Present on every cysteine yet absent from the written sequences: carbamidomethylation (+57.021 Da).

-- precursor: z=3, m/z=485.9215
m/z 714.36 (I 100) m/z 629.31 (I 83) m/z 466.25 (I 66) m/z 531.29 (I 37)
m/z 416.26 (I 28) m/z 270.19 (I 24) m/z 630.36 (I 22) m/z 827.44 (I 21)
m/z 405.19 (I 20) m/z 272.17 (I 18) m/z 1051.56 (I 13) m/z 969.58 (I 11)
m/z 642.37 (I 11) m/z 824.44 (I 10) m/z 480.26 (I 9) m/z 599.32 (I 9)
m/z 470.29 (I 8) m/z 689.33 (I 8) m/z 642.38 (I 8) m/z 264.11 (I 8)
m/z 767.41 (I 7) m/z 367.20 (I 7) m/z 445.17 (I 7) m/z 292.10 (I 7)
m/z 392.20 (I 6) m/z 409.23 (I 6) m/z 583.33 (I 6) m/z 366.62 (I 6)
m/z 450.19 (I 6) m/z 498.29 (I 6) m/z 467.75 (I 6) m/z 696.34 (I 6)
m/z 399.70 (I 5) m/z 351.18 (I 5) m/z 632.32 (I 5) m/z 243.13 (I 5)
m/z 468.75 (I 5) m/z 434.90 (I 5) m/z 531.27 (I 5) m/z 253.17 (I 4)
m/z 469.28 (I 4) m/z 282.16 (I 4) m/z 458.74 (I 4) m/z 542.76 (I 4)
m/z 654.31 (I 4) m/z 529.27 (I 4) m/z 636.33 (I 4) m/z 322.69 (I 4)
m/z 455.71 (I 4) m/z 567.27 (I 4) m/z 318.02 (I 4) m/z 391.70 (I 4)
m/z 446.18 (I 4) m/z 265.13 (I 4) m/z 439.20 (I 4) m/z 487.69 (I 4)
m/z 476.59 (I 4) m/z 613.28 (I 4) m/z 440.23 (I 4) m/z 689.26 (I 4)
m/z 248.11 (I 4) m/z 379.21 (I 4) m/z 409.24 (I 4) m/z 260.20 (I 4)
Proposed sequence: LRPMTDIYGHPR
ID confidence: confident, 99%
Modifications: none; Calculated monoisotopic mass: 1454.7453 Da; Share of listed intensity explained: 53%; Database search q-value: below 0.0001; Protein: PemK-family protein (CCNA_03255, A0A0H3CBX1); Residues: 98-109; Species: Caulobacter vibrioides
Peak assignments: 714.36: b6; 629.31: y5; 466.25: y4; 270.19: b2; 827.44: b7; 272.17: y2; 480.26: precursor-NH3^3; 599.32: b5; 470.29: a4; 445.17: int(PMTD); 392.20: y3-NH3; 409.23: y3; 498.29: b4; 696.34: b6-H2O; 632.32: b11-H2O^2; 253.17: b2-NH3

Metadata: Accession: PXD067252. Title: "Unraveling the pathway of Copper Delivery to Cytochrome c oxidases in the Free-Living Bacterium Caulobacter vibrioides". organism=Caulobacter vibrioides NA1000. Recorded for this sample: strain: NA1000; material: whole cells. The digestion used trypsin. Instrument for these spectra: timsTOF Pro.